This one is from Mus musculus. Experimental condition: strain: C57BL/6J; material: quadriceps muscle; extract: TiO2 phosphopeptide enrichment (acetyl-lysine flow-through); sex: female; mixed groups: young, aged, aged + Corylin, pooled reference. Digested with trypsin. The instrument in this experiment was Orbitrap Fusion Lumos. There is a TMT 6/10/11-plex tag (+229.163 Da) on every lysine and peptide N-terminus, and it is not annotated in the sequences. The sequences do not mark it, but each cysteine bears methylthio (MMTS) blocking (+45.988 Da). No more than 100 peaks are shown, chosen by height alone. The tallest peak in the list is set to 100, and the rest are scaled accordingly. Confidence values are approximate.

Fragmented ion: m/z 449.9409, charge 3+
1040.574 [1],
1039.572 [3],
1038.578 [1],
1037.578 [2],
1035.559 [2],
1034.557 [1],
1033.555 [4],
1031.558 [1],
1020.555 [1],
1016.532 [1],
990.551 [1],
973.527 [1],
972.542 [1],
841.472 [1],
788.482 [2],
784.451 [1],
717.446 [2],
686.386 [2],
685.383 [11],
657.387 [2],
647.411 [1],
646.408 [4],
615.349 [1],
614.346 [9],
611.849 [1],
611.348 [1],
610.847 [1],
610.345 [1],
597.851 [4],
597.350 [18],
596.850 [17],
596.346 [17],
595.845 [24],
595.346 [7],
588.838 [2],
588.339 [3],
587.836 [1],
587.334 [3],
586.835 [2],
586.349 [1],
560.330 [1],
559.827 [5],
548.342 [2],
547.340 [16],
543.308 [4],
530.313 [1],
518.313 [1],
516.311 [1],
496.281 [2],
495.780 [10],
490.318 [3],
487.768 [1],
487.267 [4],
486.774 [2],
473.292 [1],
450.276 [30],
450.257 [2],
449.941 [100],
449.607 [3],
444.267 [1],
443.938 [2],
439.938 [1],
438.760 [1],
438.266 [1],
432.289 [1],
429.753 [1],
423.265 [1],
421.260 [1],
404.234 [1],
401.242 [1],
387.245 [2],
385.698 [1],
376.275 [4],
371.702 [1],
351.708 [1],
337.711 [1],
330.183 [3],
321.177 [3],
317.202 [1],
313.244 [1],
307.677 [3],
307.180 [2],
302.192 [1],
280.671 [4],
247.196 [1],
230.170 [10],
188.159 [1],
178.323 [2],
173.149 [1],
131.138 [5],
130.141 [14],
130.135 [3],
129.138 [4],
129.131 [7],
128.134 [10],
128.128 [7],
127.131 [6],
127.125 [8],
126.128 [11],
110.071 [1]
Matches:
#1 SSRAAVGNK	99%
Modifications: only the fixed ones
Chemical formula: C51[13C]8H104N16[15N]2O17
Monoisotopic mass: 1346.8036 Da
Intensity explained: 63%
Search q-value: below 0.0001
Source protein: Sarcoplasmic/endoplasmic reticulum calcium ATPase 1 (Atp2a1, Q8R429)
Residues: 503-511
Organism: Mus musculus
Precursor neutral mass: 1346.801 Da
Residues the ladder does not order: none
Peak labels:
tag reporter: 126.128
tag reporter: 127.125
tag reporter: 127.131
tag reporter: 128.128
tag reporter: 128.134
tag reporter: 129.131
tag reporter: 129.138
tag reporter: 130.135
tag reporter: 130.141
tag reporter: 131.138
whole tag: 230.170
b3^2: 280.671
b4-17^2: 307.677
b1: 317.202
b5^2: 351.708
y1: 376.275
b6^2: 401.242
b2: 404.234
b7^2: 429.753
p-18^3: 443.938
p-17^3: 444.267
p^3: 449.941
p^3+i: 450.276
y2-17: 473.292
b8^2: 486.774
y2: 490.318
y8^2: 516.311
y3-17: 530.313
b3-17: 543.308
y3: 547.340
y3+i: 548.342
b4-17: 614.346
b4-17+i: 615.349
y4: 646.408
y4+i: 647.411
b5-17: 685.383
b5-17+i: 686.386
y5: 717.446
b6-17: 784.451
y6: 788.482
b7-17: 841.472
b8: 972.542